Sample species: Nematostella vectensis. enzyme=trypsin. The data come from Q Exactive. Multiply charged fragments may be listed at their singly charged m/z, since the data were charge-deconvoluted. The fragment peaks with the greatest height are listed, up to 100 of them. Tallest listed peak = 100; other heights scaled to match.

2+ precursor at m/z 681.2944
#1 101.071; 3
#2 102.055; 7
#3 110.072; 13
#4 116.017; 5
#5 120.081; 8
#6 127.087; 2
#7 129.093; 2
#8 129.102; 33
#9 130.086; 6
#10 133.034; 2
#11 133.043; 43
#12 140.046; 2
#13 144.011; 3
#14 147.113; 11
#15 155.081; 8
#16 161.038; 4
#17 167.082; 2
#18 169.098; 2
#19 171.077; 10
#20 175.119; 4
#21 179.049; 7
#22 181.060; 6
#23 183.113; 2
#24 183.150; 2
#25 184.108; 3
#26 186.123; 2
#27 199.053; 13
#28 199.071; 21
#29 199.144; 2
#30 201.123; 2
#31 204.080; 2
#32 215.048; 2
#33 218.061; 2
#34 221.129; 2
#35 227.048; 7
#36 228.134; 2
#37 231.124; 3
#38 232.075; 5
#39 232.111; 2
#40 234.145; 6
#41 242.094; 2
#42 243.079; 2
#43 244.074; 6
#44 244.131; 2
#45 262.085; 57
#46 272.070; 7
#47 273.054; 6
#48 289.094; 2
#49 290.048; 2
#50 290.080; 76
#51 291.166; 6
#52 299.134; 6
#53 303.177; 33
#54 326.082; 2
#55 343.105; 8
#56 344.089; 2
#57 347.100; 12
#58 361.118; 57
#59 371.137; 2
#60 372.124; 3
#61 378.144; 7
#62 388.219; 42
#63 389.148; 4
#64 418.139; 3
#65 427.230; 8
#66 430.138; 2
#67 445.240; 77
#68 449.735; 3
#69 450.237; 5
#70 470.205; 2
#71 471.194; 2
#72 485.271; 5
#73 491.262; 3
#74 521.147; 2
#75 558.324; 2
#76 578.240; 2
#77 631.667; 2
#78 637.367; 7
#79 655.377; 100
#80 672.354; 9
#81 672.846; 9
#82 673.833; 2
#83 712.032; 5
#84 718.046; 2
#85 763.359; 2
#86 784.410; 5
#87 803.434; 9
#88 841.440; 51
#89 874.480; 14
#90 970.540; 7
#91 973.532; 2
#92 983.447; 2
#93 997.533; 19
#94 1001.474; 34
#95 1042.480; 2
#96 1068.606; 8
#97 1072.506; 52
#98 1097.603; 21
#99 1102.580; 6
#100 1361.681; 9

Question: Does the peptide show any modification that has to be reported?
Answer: Yes. Reportable: carbamidomethylation on C1 and carbamidomethylation on C4.

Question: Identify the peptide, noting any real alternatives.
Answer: {"C[Carbamidomethyl]EAC[Carbamidomethyl]GEPIGPGSK": "99%"}

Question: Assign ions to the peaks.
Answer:
102.055: imm. E
127.087: internal GP-CO
129.102: y1-H2O
130.086: y1-NH3
133.043: a1
147.113: y1
155.081: internal GP
204.080: internal AC[Carbamidomethyl]-CO
218.061: internal C[Carbamidomethyl]G
232.075: internal AC[Carbamidomethyl]
234.145: y2
262.085: a2
272.070: b2-H2O
289.094: internal AC[Carbamidomethyl]G
290.080: b2
291.166: y3
299.134: internal GPGS
343.105: b3-H2O
347.100: internal C[Carbamidomethyl]GE
361.118: b3
388.219: y4
418.139: internal EAC[Carbamidomethyl]G
427.230: y5-H2O
445.240: y5
521.147: b4
558.324: y6
637.367: y7-H2O
655.377: y7
841.440: y9
1001.474: y10
1072.506: y11

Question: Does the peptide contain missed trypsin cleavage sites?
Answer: No, none.

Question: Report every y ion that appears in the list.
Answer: y1, y2, y3, y4, y5, y6, y7, y9, y10 and y11.

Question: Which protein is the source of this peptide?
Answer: Uncharacterized protein (NEMVEDRAFT_v1g177334, A7RFX6), residues 318 to 330; the same sequence is also encoded elsewhere (other genes: 1).